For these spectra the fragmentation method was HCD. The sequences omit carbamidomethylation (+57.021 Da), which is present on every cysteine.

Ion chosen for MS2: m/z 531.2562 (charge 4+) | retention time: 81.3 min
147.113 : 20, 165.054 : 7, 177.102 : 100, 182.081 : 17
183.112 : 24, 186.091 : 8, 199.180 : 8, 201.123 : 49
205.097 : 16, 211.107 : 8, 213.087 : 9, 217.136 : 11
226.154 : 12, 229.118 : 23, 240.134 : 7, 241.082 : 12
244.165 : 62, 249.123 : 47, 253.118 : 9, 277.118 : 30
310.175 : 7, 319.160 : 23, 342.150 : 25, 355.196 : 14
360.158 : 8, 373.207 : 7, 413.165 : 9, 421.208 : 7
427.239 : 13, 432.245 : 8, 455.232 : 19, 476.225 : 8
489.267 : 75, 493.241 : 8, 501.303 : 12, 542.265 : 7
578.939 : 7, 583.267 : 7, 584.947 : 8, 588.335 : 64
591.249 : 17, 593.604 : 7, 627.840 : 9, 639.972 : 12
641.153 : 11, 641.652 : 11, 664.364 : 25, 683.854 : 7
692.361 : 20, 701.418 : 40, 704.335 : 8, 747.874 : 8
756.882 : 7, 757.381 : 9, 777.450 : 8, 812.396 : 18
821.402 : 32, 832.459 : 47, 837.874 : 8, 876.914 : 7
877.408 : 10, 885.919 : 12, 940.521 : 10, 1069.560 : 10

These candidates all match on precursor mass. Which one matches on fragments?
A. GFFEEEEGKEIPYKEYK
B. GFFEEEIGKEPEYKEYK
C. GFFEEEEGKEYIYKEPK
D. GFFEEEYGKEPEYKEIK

C fits best.

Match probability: 0.99
Peak identities: 177.102 is a2; 244.165 is y2; 821.402 is y13++; 664.364 is y5; 692.361 is y11++; 147.113 is y1; 812.396 is y13-H2O++; 205.097 is b2; 355.196 is y3-H2O; 226.154 is y2-H2O; 639.972 is y15+++; 501.303 is y4; 885.919 is y14++; 940.521 is y7; 877.408 is y14-NH3++; 1069.560 is y8; 627.840 is y10++; 757.381 is y12++ 13C; 777.450 is y6; 747.874 is y12-H2O++; 421.208 is int(KEY); 756.882 is y12++; 373.207 is y3; 876.914 is y14-H2O++